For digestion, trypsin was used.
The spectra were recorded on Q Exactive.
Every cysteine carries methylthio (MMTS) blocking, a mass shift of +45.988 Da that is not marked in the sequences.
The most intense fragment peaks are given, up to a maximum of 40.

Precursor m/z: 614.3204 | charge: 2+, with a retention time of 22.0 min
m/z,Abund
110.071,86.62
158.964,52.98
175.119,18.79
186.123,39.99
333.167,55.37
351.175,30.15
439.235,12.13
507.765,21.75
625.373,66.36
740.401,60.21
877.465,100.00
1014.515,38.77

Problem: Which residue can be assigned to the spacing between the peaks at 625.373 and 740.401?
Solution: Gap: 115.028 | Match: aspartate (D) | Residue mass: 115.027

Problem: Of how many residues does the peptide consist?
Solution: Peptide length = 10 residues.

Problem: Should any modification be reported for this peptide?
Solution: Nope.

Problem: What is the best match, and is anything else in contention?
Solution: NVHHDHVLTR
Est. probability: 0.99

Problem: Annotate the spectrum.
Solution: 175.119 [y(1) +R] | 625.373 [y(5)] | 740.401 [y(6) +D] | 877.465 [y(7) +H] | 439.235 [y(7)++] | 1014.515 [y(8) +H] | 507.765 [y(8)++] | 351.175 [b(3) +NVH] | 333.167 [b(3)-H2O] | 186.123 [a(2)] | 110.071 [immonium H]

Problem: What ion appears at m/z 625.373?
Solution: m/z 625.373 is labelled y(5), which refers to the last 5 residues (HVLTR), charge 1+.

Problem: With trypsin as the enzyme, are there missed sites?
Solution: No site was missed.